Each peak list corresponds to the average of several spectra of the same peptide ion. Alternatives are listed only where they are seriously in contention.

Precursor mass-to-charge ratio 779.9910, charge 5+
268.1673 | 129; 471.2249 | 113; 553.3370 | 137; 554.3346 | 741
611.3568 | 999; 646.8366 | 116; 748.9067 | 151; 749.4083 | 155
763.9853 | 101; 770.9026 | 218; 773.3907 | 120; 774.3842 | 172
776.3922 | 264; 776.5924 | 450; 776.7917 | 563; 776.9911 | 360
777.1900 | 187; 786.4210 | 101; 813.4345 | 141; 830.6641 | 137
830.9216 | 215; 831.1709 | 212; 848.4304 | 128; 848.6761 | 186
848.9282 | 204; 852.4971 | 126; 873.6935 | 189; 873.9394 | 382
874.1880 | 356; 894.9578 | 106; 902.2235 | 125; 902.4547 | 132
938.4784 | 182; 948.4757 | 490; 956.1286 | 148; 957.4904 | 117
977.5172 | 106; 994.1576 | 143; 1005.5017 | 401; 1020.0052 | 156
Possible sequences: {"QYITALNIIHYM(+15.99)HDKYSYEASLMALHDRDVIR": "60%"}
Labelled peaks:
748.9067  y(13)^2
749.4083  y(13)^2 M+1
776.3922  p-18^5
776.5924  p-17^5
776.7917  p-17^5 M+1
776.9911  p-17^5 M+2
777.1900  p-17^5 M+3
786.4210  b(7)-18
813.4345  y(14)^2
894.9578  y(15)^2
938.4784  y(16)^2
956.1286  y(23)^3
1020.0052  y(17)^2

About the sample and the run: Sample origin: Escherichia coli. Method used for fragmentation: HCD.